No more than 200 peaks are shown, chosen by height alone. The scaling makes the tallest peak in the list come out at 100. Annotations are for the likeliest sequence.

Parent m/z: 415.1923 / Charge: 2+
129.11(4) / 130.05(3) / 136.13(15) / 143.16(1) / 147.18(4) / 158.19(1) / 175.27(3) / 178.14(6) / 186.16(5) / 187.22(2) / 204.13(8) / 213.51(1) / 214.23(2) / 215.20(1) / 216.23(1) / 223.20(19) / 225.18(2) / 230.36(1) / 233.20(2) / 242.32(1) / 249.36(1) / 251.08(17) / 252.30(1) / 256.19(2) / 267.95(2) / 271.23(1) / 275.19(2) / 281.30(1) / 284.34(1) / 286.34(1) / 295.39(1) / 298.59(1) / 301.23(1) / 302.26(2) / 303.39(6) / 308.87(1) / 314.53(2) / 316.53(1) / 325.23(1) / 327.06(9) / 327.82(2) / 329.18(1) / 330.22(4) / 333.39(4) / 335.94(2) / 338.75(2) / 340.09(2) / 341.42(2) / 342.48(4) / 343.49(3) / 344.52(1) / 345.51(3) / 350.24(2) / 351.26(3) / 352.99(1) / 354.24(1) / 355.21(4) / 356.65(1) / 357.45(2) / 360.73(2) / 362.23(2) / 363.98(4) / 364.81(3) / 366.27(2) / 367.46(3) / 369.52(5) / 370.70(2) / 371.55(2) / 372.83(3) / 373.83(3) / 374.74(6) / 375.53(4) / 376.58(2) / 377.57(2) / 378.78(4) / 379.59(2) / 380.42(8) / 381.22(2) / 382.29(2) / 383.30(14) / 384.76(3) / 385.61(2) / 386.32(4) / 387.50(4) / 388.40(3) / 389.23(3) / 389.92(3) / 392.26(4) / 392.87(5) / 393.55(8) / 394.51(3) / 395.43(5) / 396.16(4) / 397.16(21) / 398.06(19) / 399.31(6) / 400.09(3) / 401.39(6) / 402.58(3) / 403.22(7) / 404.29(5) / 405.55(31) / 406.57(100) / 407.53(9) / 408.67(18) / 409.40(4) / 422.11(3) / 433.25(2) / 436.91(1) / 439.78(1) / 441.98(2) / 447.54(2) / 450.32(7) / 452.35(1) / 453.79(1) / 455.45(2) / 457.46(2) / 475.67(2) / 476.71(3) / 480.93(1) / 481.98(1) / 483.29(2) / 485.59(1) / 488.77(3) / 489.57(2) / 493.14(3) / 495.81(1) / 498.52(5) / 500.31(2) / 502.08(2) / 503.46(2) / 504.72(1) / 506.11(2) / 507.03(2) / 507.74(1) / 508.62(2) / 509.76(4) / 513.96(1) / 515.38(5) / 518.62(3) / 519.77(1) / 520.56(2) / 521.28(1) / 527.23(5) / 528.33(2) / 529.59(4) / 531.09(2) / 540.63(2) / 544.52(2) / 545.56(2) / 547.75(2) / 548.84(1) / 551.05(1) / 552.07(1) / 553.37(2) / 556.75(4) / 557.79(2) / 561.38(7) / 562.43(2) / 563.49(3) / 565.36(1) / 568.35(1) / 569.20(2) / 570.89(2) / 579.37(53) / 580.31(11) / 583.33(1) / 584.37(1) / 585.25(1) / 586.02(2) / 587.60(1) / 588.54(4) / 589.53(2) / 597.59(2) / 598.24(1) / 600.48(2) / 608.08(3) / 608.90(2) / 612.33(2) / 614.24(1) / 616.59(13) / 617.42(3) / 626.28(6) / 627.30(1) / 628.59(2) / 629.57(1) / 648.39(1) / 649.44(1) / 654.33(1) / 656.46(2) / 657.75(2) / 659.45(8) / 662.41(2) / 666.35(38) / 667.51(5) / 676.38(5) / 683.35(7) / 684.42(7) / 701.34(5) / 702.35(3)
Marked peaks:
  147.18 y1
  204.13 y2
  223.20 a2
  233.20 b2-H2O
  251.08 b2
  362.23 b3-H2O
  406.57 parent-H2O++
  450.32 y4
  527.23 b4
  528.33 b4 isotope
  579.37 y5
  580.31 y5 isotope
  626.28 b5
  627.30 b5 isotope
  666.35 y6
  667.51 y6 isotope
  683.35 b6
Putative peptide: YSEM(ox)VGK
Assignment confidence: 99%
Other contenders: nothing close
Modifications: oxidation on M4
Formula: C35H56N8O13S
Monoisotopic mass: 828.3688 Da
Error: +1.6 ppm
Matched intensity: 33%
Residues the ladder does not order: none

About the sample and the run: The study covers Bathymodiolus thermophilus and Bathymodiolus azoricus. Sample details: material: gill tissue. For digestion, trypsin was used. Expect fragment mass errors of up to 0.5 m/z.